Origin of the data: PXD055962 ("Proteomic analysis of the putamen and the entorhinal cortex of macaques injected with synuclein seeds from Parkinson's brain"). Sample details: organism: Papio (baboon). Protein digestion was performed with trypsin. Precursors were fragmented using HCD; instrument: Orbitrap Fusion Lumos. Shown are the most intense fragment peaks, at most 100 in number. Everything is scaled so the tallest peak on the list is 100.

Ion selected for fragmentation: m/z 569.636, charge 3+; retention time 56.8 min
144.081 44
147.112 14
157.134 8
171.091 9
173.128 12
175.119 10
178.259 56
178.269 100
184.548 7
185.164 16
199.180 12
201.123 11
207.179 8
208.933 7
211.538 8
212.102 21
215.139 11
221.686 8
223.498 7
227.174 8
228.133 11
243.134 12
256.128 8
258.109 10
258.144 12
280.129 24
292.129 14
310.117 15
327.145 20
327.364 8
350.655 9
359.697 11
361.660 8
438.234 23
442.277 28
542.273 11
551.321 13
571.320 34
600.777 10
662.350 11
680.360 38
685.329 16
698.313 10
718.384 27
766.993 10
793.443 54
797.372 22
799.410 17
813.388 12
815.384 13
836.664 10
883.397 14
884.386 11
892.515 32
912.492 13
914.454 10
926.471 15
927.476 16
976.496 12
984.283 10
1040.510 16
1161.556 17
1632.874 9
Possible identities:
- GQTQEATVVLEIYQK 0.90
Matched intensity: 23% | Source protein: Neural cell adhesion molecule 2 (NCAM2, A0A096NAB5) | Protein positions: 100-114 | Neutral mass: 1705.886 Da | Residues the ladder does not order: G1-V8, Y13-Q14
Interpreted peaks:
147.112 → y1
438.234 → y3
551.321 → y4
680.360 → y5
793.443 → y6
892.515 → y7
815.384 → b8
914.454 → b9
258.144 → y2-NH3
662.350 → y5-H2O
698.313 → b7-H2O
797.372 → b8-H2O